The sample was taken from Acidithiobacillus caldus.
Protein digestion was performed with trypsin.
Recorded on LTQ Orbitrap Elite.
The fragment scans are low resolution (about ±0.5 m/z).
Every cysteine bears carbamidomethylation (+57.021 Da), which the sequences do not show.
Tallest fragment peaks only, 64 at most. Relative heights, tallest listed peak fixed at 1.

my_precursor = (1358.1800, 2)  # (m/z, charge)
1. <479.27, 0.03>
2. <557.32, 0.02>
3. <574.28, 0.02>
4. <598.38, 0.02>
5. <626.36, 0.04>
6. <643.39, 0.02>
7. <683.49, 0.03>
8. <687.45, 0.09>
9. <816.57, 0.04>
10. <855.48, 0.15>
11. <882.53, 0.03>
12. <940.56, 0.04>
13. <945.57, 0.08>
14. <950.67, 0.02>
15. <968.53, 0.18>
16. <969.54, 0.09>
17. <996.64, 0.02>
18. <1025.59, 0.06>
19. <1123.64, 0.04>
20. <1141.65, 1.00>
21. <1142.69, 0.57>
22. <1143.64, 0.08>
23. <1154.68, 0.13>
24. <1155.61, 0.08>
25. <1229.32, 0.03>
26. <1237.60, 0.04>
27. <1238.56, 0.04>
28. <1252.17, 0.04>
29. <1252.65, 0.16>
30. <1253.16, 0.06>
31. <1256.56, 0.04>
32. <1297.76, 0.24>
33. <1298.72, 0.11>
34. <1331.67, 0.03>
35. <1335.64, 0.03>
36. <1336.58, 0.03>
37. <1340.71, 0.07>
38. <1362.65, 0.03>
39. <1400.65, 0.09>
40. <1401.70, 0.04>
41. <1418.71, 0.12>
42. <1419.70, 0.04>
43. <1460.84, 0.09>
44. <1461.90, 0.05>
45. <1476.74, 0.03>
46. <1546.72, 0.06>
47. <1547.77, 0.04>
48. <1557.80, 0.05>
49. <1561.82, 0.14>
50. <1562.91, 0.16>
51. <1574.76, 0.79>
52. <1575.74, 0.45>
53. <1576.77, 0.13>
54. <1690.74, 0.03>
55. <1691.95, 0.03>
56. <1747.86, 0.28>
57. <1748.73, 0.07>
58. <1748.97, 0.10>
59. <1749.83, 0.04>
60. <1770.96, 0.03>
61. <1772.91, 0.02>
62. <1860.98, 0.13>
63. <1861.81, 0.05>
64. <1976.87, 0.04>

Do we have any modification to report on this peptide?
Nope.

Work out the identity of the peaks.
574.28,y5
687.45,y6 +I
816.57,y7 +E
945.57,y8 +E
1141.65,y10 +PV
1297.76,y12 +GV
1460.84,y13 +Y
1561.82,y14 +T
1747.86,y16 +GE
1860.98,y17 +I
1252.17,y23++
479.27,b4
626.36,b5 +F
683.49,b6 +G
855.48,b8 +GD
968.53,b9 +I
1025.59,b10 +G
1154.68,b11 +E
1418.71,b13 +TY
1574.76,b15 +GV
1770.96,b17 +PV
557.32,y5-NH3
1123.64,y10-H2O
1237.60,b12-H2O
1400.65,b13-H2O
1557.80,b15-NH3
598.38,a5
940.56,a9
1546.72,a15
969.54,b9 13C
1142.69,y10 13C
1155.61,b11 13C
1298.72,y12 13C
1419.70,b13 13C
1461.90,y13 13C
1562.91,y14 13C
1575.74,b15 13C
1748.73,y16 13C
1861.81,y17 13C

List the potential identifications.
VIHEFGGDIGETYGVPVEEIQEGIK (high, 99%)

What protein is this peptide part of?
Fructose-1,6-bisphosphate aldolase (BAE27_14750, A0A1E7YIX5), residues 244 to 268.

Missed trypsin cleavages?
Zero.